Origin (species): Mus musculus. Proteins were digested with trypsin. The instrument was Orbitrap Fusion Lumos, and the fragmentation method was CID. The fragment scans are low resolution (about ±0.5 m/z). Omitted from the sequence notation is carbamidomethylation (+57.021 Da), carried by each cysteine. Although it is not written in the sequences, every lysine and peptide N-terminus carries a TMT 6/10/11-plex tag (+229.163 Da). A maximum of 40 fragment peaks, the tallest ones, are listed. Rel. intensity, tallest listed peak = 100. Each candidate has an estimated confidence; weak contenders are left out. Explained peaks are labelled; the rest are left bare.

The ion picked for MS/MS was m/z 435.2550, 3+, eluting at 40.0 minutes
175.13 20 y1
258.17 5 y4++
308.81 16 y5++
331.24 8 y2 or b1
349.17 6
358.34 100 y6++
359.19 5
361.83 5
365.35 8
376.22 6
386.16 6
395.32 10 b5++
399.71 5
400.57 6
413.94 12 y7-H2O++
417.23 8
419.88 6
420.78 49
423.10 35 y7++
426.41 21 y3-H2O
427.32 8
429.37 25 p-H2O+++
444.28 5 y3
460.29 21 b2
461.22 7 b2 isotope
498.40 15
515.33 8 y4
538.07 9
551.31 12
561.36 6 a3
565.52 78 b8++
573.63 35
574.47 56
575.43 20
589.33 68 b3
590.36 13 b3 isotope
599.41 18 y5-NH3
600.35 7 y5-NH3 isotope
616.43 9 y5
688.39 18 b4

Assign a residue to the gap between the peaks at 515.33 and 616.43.
Between the peaks lies a gap of 101.10, matching threonine (T), for which the residue mass is 101.05.

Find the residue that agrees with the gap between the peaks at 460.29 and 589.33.
The peaks are 129.04 apart, matching glutamate (E) with residue mass 129.04.

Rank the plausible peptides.
TEEVTALRR
Confidence: 99%

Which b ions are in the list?
b2, b3, b4, b5 and b8.

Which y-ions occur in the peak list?
y1, y3, y4, y5, y6 and y7.